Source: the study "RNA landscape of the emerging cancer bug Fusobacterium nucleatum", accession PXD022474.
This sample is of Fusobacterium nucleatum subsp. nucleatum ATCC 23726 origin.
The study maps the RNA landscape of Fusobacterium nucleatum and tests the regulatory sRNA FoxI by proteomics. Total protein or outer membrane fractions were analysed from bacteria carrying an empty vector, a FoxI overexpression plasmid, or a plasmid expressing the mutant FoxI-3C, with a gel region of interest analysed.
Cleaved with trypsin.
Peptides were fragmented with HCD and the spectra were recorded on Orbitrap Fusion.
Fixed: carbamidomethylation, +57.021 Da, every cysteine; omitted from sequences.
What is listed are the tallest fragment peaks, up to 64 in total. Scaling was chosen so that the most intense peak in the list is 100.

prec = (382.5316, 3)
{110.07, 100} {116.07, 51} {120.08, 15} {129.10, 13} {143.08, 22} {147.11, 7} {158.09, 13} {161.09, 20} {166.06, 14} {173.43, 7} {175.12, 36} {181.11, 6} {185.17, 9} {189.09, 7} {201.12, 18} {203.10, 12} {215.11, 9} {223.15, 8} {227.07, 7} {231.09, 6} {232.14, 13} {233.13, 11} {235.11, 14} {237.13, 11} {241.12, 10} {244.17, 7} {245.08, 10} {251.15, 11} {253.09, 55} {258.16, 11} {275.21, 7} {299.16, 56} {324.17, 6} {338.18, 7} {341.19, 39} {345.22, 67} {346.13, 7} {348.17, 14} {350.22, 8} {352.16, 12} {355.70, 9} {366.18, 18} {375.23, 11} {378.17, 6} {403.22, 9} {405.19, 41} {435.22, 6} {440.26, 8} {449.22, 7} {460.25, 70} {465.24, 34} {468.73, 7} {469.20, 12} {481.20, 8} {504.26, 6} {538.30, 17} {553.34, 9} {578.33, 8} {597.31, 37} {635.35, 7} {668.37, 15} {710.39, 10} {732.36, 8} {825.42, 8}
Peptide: LVHDLVM[+15.9949]M[+15.9949]R
Est. probability: 0.60
Could also be: MELHPYTVR, 0.05
Different peptides fit this precursor.
Observed mass: 1144.573 Da
Marked peaks (best match): immonium H at 110.07, y3-CH4SO at 405.19, y1 at 175.12, b4 at 465.24, internal HDL at 366.18, y1-NH3 at 158.09, internal VHD at 352.16, y3 at 469.20, y2-CH4SO at 258.16, b4++ at 233.13, a2 at 185.17, b5 at 578.33, b3 at 350.22, y4-CH4SO at 504.26
Probable co-eluting peptide: STEDLHDLGR/3 at m/z 381.52, with b2 at 189.09, y2 at 232.14, y3 at 345.22, y4 at 460.25, y5 at 597.31, y6 at 710.39, y7 at 825.42